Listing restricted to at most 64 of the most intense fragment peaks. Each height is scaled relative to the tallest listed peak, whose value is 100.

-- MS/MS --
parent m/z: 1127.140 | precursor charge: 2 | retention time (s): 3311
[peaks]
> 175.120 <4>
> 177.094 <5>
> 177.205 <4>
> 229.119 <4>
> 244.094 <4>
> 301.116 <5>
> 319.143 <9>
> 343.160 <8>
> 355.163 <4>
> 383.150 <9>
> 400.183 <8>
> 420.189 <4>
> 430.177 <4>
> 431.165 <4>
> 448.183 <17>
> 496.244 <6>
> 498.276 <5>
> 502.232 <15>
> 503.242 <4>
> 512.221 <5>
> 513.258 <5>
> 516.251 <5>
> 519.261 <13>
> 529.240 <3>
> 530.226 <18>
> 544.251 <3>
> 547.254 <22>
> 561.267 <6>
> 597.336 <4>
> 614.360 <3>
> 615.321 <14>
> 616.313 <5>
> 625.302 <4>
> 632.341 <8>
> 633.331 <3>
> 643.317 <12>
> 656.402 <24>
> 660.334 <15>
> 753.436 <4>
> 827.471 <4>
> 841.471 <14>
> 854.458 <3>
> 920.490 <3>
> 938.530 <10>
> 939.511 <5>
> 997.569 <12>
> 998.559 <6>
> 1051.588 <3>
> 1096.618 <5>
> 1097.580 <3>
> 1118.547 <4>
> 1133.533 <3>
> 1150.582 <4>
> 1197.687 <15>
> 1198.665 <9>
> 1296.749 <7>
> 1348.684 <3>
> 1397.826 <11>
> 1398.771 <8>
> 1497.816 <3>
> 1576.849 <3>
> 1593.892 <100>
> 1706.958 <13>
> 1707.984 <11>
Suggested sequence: FGNEVIPVTVTVK[Formyl]GQPDVVVK
Estimated probability: 0.90
Also possible: nothing close
Mods: formylation on K13; Chemical formula: C103H169N25O31; Theoretical neutral mass: 2252.2416 Da; Intensity explained: 59%; Backbone bonds with an ion: 11 of 20; Protein: Acetyl-CoA acetyltransferase, mitochondrial (ACAT1, P24752); Location: 231-251
Assigned peaks: {"229.12": "internal-EV", "244.09": "internal-NE", "301.12": "internal-GNE", "319.14": "b(3)", "343.16": "internal-NEV", "400.18": "internal-GNEV", "420.19": "a(4)", "430.18": "b(4)-H2O", "448.18": "b(4)", "529.24": "b(5)-H2O", "530.23": "b(5)-NH3", "547.25": "b(5)", "632.34": "a(6)", "643.32": "b(6)-NH3", "656.40": "y(6)", "660.33": "b(6)", "841.47": "y(8)", "939.51": "b(9)-H2O", "997.57": "y(9)", "1096.62": "y(10)", "1197.69": "y(11)", "1296.75": "y(12)", "1397.83": "y(13)", "1593.89": "y(15)"}

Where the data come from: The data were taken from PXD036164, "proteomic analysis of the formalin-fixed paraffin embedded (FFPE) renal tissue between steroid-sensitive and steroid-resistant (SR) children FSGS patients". The origin of the sample is Homo sapiens. Peptides were produced with trypsin as the protease. For these measurements the instrument was Q Exactive HF and fragmentation was done by HCD.